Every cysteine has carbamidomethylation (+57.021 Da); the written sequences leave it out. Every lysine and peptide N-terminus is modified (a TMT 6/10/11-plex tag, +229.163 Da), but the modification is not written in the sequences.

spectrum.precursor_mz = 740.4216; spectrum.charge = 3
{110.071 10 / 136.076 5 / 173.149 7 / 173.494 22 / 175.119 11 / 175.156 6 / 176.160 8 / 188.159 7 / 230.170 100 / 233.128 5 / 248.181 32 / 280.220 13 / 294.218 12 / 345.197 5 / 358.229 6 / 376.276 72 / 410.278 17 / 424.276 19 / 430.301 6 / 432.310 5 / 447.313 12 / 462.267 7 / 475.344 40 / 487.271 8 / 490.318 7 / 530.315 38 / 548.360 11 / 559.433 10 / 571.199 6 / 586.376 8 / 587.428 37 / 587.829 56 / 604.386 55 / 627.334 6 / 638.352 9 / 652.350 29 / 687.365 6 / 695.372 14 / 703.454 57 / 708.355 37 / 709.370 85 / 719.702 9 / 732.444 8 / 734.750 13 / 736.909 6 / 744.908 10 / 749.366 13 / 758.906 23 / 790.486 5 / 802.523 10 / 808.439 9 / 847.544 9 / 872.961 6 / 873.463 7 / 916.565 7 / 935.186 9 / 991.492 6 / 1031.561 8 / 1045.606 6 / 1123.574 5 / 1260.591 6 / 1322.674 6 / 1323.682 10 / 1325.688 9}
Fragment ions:
- y1 +K, 376.276
- y2 +V, 475.344
- y3 +E, 604.386
- y4 +V, 703.454
- y5 +V, 802.523
- y6 +N, 916.565
- y7 +E, 1045.606
- b1 +K, 587.428
- b1 2+, 294.218
- b3 +PY, 847.544
- b3 2+, 424.276
- b5 2+ +PD, 530.315
- b6 2+ +D, 587.829
- b7 2+ +E, 652.350
- b8 2+ +N, 709.370
- b9 2+ +V, 758.906
- b10 2+ +V, 808.439
- b11 2+ +E, 872.961
- y3-H2O, 586.376
- a1, 559.433
- p-NH3 3+, 734.750
- int PDDEN, 571.199
- Y immonium, 136.076
- whole tag, 230.170
- b11 2+ iso1, 873.463
Proposed sequence: KPYPDDENVVEVK
Confidence in the match: 0.99
Mods: only the fixed ones | Chemical formula: C92[13C]12H166N19[15N]3O30 | Theoretical neutral mass: 2218.2454 Da | Intensity explained: 65% | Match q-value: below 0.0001 | Observed mass: 2218.243 Da | Order taken from the database: P2-Y3, P4-D5

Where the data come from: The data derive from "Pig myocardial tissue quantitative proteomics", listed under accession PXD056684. Biological source: Sus scrofa domesticus. Experimental condition: strain: Large White; material: myocardial tissue. Proteins were cut into peptides with trypsin. Instrument used: Orbitrap Fusion. Fragmentation used: HCD.